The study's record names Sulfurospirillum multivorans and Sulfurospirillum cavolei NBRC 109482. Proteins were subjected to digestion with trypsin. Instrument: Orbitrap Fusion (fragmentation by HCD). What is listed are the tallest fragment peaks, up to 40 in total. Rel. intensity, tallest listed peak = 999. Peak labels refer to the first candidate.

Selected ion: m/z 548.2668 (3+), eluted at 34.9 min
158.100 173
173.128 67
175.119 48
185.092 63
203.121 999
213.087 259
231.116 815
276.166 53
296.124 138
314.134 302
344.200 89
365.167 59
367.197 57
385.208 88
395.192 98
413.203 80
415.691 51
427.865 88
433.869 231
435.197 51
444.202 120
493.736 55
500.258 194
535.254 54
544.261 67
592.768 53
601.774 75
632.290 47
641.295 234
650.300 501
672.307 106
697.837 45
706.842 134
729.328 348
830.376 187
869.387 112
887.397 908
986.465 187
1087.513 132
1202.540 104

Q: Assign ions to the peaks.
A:
175.119  y1
276.166  y2
500.258  y4
672.307  y6
729.328  y7
365.167  y7++
830.376  y8
415.691  y8++
887.397  y9
444.202  y9++
986.465  y10
493.736  y10++
1087.513  y11
544.261  y11++
1202.540  y12
601.774  y12++
650.300  y13++
433.869  y13+++
706.842  y14++
231.116  b2
344.200  b3
869.387  y9-H2O
435.197  y9-H2O++
535.254  y11-H2O++
592.768  y12-H2O++
641.295  y13-H2O++
697.837  y14-H2O++
203.121  a2
185.092  internal PD-CO
213.087  internal PD
296.124  internal PDT-H2O
314.134  internal PDT
413.203  internal PDTV

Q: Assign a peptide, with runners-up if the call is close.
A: MVLPDTVGTGGDSHTR [high]